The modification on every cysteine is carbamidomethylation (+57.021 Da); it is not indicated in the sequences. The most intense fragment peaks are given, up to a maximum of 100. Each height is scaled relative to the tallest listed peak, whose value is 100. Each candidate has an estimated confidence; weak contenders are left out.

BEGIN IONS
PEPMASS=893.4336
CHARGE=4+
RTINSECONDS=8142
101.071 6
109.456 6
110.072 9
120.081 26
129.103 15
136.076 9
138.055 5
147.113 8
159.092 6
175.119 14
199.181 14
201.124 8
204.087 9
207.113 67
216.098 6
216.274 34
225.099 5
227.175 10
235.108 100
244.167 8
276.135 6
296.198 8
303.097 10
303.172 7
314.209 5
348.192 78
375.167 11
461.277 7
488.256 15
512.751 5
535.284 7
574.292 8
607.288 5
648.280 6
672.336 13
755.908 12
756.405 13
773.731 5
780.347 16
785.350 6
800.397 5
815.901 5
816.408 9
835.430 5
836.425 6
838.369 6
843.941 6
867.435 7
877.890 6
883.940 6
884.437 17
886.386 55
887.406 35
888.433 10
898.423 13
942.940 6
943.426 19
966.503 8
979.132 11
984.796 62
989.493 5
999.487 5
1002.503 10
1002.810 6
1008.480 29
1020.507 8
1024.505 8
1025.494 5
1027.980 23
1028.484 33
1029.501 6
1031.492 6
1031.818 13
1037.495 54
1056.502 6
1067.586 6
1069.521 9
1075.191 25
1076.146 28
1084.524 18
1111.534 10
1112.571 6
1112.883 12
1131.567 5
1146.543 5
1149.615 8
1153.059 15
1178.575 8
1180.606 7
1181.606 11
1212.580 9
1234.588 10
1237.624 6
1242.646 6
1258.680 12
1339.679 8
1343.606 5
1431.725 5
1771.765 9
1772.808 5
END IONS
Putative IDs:
  SFLLSAPYSHYHLGLLPDSEMTSHSQHSTATR, probability 99%
Mods: none | Chemical formula: C157H236N44O50S | Monoisotopic mass: 3569.6998 Da | Error: +1.5 ppm | Explained intensity: 61% | Bonds covered: 22 of 31 | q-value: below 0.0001 | From protein: Disks large homolog 2 (DLG2, Q15700) | Protein positions: 372-403 | Organism: Homo sapiens | Precursor neutral mass: 3569.705 Da
Explained peaks: 175.119 (y1), 535.284 (y5), 672.336 (y6), 800.397 (y7), 1024.505 (y9), 512.751 (y9++), 1111.534 (y10), 1212.580 (y11), 1343.606 (y12), 780.347 (y14++), 1771.765 (y16), 886.386 (y16++), 942.940 (y17++), 999.487 (y18++), 1027.980 (y19++), 1084.524 (y20++), 1153.059 (y21++), 1234.588 (y22++), 984.796 (y26+++), 1008.480 (y27+++), 1037.495 (y28+++), 1075.191 (y29+++), 1112.883 (y30+++), 235.108 (b2), 348.192 (b3), 461.277 (b4), 966.503 (b9), 843.941 (b15++), 877.890 (y16-NH3++), 207.113 (a2), 199.181 (int. LL-CO), 201.124 (int. LS), 216.098 (int. SQ), 225.099 (int. SH), 227.175 (int. LL), 296.198 (int. LLS-H2O), 314.209 (int. LLS), 648.280 (int. PYSHY), 101.071 (imm. Q), 110.072 (imm. H), 120.081 (imm. F), 136.076 (imm. Y), 1028.484 (y19++ isotope)

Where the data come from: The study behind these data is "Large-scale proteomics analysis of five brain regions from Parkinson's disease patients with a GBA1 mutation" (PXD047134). The analysed material came from Homo sapiens. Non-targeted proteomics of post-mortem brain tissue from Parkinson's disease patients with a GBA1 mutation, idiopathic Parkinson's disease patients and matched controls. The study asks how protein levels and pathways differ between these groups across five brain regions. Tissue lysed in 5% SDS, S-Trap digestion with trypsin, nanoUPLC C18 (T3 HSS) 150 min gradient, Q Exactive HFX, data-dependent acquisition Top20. Sample details: material: brain tissue; clinical group: idiopathic Parkinson's disease. The digest was prepared with trypsin. Fragmentation was done with HCD.